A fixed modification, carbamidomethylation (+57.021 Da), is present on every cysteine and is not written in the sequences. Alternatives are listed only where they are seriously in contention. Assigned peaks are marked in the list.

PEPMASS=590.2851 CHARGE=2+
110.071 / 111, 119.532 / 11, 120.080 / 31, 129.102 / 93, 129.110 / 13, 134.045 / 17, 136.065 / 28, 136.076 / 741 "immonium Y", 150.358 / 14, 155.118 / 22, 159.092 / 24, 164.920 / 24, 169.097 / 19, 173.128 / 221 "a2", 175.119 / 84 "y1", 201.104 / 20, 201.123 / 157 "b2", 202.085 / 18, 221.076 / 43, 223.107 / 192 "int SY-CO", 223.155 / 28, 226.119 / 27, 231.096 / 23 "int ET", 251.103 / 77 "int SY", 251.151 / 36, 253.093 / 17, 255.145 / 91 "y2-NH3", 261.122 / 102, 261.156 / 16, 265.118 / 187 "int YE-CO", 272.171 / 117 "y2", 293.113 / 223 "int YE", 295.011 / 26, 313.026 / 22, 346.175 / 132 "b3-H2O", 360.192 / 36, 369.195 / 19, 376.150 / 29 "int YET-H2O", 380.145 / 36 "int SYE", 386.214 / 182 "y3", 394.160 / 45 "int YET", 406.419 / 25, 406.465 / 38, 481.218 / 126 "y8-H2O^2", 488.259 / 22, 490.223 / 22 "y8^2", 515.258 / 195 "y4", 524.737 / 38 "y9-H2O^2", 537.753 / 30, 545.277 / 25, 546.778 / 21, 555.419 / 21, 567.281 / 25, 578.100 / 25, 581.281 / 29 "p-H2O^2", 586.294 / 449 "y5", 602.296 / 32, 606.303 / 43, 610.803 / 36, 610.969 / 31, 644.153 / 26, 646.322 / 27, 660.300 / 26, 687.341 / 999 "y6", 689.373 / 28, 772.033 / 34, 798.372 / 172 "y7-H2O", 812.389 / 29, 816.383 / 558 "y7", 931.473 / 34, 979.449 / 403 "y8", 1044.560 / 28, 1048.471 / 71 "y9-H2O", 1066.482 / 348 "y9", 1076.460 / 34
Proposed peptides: {"LSYETAENPR": "very high"}
Chemical formula: C50H78N14O19 | Monoisotopic mass: 1178.5568 Da | Mass error: -0.9 ppm | Share of listed intensity explained: 80% | Protein's organism: Homo sapiens | Observed mass: 1178.556 Da

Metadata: organism=Homo sapiens. Spectra were acquired by HCD fragmentation.